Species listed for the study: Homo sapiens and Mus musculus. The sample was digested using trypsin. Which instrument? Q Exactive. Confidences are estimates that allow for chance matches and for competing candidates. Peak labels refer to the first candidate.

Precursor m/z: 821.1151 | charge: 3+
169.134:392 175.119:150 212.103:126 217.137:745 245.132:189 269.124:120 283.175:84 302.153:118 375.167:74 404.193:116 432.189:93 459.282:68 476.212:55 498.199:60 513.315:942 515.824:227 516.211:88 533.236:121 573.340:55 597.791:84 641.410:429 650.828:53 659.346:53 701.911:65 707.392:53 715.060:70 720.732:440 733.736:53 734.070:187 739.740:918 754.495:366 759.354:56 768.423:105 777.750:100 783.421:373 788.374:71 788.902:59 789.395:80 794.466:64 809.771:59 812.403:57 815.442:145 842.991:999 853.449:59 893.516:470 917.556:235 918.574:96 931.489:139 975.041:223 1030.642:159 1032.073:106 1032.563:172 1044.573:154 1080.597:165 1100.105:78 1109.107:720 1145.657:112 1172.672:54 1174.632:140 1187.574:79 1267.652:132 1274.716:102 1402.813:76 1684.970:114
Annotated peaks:
mz,ion
175.119,y1
212.103,int PN
217.137,a2
245.132,b2
269.124,int GPN
283.175,int PGK
302.153,b3
375.167,int PNY
432.189,int GPNY
459.282,y7^2
476.212,int PNYT
513.315,y4
515.824,y8^2
573.340,y9^2
641.410,y5
701.911,y11^2
720.732,y18^3
739.740,y19^3
754.495,y6
759.354,b7-18
783.421,y20^3
794.466,y13^2
815.442,precursor-17^3
842.991,y14^2
893.516,y15^2
917.556,y7
975.041,y16^2
1030.642,y8
1032.073,y17^2
1080.597,y18^2
1100.105,y19-18^2
1109.107,y19^2
1145.657,y9
1174.632,y20^2
1274.716,y10
1402.813,y11
1684.970,y14
Best candidate: IMGPNYTPGKKEDLYLKPIQR (99%)
Mods: none
Elemental formula: C112H181N29O31S
Monoisotopic mass: 2460.3199 Da
Measured neutral mass: 2460.323 Da
Order not shown by the fragments: G9-K10, P18-Q20